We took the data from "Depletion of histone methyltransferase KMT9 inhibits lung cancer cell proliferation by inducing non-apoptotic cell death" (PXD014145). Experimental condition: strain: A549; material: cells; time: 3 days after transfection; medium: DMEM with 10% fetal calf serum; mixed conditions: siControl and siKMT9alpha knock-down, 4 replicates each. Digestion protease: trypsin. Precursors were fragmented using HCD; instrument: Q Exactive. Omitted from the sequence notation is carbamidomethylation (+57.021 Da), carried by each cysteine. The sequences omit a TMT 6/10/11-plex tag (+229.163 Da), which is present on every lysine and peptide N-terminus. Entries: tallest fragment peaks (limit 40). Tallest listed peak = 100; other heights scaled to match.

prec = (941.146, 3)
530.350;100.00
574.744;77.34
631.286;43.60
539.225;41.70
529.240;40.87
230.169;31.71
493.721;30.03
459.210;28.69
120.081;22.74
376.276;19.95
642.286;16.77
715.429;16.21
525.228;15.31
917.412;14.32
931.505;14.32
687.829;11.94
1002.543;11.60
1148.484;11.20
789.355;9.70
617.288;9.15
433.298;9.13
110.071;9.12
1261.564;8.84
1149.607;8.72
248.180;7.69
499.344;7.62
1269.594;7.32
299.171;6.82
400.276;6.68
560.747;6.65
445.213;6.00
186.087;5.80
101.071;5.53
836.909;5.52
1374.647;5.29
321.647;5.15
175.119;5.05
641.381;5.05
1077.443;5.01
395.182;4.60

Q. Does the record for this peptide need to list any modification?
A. Nope.

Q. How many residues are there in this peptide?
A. Peptide length = 21 residues.

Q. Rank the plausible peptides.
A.
* CHDFQCALLANLFASEGQPGK, probability 0.99

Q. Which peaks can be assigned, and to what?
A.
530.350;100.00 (y3)
574.744;77.34 (b7^2+)
631.286;43.60 (b8^2+)
539.225;41.70 (b6^2+)
529.240;40.87 (unassigned)
230.169;31.71 (intact tag)
493.721;30.03 (unassigned)
459.210;28.69 (b5^2+)
120.081;22.74 (immonium F)
376.276;19.95 (y1)
642.286;16.77 (b3)
715.429;16.21 (y5)
525.228;15.31 (unassigned)
917.412;14.32 (b5)
931.505;14.32 (y7)
687.829;11.94 (b9^2+)
1002.543;11.60 (y8)
1148.484;11.20 (b7)
789.355;9.70 (b4)
617.288;9.15 (unassigned)
433.298;9.13 (y2)
110.071;9.12 (immonium H)
1261.564;8.84 (b8)
1149.607;8.72 (y9)
248.180;7.69 (unassigned)
499.344;7.62 (unassigned)
1269.594;7.32 (unassigned)
299.171;6.82 (LAN internal)
400.276;6.68 (unassigned)
560.747;6.65 (unassigned)
445.213;6.00 (unassigned)
186.087;5.80 (AN internal)
101.071;5.53 (immonium Q)
836.909;5.52 (b12^2+)
1374.647;5.29 (b9)
321.647;5.15 (b3^2+)
175.119;5.05 (unassigned)
641.381;5.05 (y4-NH3)
1077.443;5.01 (b6)
395.182;4.60 (b4^2+)

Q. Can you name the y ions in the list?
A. y1, y2, y3, y5, y7, y8 and y9.

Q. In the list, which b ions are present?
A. b3, b4, b5, b6, b7, b8, b9 and b12.